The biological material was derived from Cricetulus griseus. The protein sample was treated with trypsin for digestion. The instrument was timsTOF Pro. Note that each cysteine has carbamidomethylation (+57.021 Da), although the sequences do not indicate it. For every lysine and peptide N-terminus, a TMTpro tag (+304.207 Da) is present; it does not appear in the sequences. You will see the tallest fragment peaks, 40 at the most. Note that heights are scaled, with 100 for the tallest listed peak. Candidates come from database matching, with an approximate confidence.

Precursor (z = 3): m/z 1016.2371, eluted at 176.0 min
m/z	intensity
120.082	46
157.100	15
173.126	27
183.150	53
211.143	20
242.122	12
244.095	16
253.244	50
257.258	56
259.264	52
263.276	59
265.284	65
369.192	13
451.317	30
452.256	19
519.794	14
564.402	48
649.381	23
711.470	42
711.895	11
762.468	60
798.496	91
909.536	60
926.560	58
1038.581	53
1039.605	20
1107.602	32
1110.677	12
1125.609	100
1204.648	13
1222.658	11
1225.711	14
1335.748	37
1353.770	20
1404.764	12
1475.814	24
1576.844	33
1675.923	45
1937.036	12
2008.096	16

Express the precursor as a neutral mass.
Neutral mass = 3 × (m/z − 1.00728) = 3045.689 Da.

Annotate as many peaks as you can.
120.082 -> Imm-F, 183.150 -> internal PL-CO, 211.143 -> internal PL, 451.317 -> y1, 564.402 -> y2, 649.381 -> b4, 711.470 -> y3, 762.468 -> b5, 798.496 -> y4, 909.536 -> b6, 926.560 -> y5, 1038.581 -> b7, 1107.602 -> b8-H2O, 1110.677 -> y7, 1125.609 -> b8, 1204.648 -> b9-H2O, 1222.658 -> b9, 1225.711 -> y8, 1335.748 -> b10, 1353.770 -> y9, 1404.764 -> b11-H2O, 1475.814 -> b12-H2O, 1576.844 -> b13-H2O, 1675.923 -> b14-H2O, 1937.036 -> b16

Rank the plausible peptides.
TATALFESPLSATVQDALQSFLK [confident, 99%]

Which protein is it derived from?
Regulator of microtubule dynamics protein 3 (Rmdn3, A0A8C2MC83), residues 387 to 409.

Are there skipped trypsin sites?
Zero missed sites.

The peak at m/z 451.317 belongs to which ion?
The annotation at m/z 451.317 is y1, which stands for the last residue (K), charge 1+.

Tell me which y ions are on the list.
y1, y2, y3, y4, y5, y7, y8 and y9.